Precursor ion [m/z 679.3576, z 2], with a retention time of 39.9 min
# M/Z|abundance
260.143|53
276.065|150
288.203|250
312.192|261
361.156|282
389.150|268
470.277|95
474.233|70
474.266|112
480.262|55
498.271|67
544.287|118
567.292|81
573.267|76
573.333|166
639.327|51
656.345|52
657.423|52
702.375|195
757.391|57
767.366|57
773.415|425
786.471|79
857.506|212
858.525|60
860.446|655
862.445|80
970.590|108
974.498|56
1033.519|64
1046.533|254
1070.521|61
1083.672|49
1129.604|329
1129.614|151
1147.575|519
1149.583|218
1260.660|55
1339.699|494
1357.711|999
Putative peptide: PLTWSAEVADLR
Assignment confidence: firm, 99%
Molecular formula: C61H96N16O19
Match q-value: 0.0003
Organism: Caulobacter vibrioides
Order not shown by the fragments: A9-D10, L11-R12
Assigned peaks:
y2: 288.203
b3: 312.192
a4: 470.277
y4: 474.266
b4-H2O: 480.262
b4: 498.271
b5-H2O: 567.292
y5: 573.333
b6: 656.345
y6: 702.375
b7-H2O: 767.366
y7: 773.415
y8: 860.446
y9: 1046.533
b10: 1070.521
y10: 1147.575
y11: 1260.660
p: 1357.711

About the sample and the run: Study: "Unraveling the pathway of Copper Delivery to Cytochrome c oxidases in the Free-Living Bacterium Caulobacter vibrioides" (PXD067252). organism=Caulobacter vibrioides NA1000. Sample conditions: strain: NA1000; material: whole cells. The protease here was trypsin. The instrument used was timsTOF Pro.